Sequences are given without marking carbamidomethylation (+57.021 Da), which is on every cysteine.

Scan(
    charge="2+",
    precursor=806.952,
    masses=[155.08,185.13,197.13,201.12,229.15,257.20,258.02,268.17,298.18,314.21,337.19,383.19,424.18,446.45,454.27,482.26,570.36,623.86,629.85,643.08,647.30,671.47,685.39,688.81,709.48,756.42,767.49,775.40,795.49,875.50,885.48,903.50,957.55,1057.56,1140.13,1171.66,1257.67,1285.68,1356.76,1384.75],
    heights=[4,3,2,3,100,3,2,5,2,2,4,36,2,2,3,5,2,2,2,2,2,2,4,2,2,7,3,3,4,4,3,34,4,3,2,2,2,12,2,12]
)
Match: KKAIEDAFPGLDVPL, 0.98
Theoretical neutral mass: 1611.8872 Da
Bonds covered: 8 of 14
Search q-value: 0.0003
Protein's organism: Caenorhabditis elegans
Precursor neutral mass: 1611.889 Da
Order not fixed by the main ion series: A3-E5, P9-G10, L11-D12, P14-L15
Fragment assignments: 229.15 is y2; 383.19 is PGLD internal; 903.50 is b8; 1384.75 is b13; 1285.68 is b12; 756.42 is b7; 268.17 is PGL internal; 482.26 is PGLDV internal; 875.50 is a8; 155.08 is PG internal; 685.39 is b6; 1057.56 is b10; 257.20 is b2; 885.48 is b8-H2O; 185.13 is AI internal; 570.36 is b5; 1356.76 is a13; 197.13 is VP internal

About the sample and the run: Sample species: Caenorhabditis elegans. Sample details: strain: syp-4::ha(ie29); gfp::cosa-1(meIs8); genotype: HA-tagged SYP-4, GFP-tagged COSA-1; material: meiotic nuclei from germline; time: young adult (48 hours after L1); medium: peptone-enriched nematode growth medium with E. coli OP50; treatment: bait: anti-HA antibody (SYP-4::HA); extract: anti-HA immunoprecipitation, in-gel digestion. Proteins were digested with chymotrypsin.